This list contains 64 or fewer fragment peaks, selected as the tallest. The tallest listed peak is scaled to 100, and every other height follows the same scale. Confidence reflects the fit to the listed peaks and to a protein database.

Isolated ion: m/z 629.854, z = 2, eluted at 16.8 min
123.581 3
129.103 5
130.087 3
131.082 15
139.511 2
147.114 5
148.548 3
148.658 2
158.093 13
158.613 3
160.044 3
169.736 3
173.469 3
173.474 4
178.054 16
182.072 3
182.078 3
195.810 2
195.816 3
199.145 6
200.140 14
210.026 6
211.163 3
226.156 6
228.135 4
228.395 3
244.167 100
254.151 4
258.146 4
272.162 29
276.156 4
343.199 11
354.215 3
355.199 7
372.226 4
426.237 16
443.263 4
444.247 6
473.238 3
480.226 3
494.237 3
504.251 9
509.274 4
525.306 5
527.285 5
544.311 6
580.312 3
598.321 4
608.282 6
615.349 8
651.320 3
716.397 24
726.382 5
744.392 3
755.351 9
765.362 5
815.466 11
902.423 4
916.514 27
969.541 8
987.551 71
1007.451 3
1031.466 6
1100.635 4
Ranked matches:
1) [+57.0215]-TIATVTATAQPK, probability 0.80
Ion assignments:
m/z 147.114: y1+
m/z 244.167: y2+
m/z 372.226: y3+
m/z 443.263: y4+
m/z 544.311: y5+
m/z 615.349: y6+
m/z 716.397: y7+
m/z 815.466: y8+
m/z 916.514: y9+
m/z 987.551: y10+
m/z 1100.635: y11+
m/z 272.162: b2+
m/z 343.199: b3+
m/z 444.247: b4+
m/z 129.103: y1-H2O+
m/z 130.087: y1-NH3+
m/z 226.156: y2-H2O+
m/z 354.215: y3-H2O+
m/z 355.199: y3-NH3+
m/z 527.285: y5-NH3+
m/z 598.321: y6-NH3+
m/z 969.541: y10-H2O+
m/z 254.151: b2-H2O+
m/z 426.237: b4-H2O+
m/z 525.306: b5-H2O+
m/z 131.082: a1+

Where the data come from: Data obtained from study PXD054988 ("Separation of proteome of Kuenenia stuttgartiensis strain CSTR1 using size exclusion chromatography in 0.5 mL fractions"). Sampled organism(s): Candidatus Kuenenia stuttgartensis. Sample details: run type: fraction series; strain: CSTR1; material: cell extract; extract: size exclusion fraction F18 (0.5 mL); fraction: F18. For digestion, trypsin was used. MS instrument: Orbitrap Fusion | fragmentation: HCD.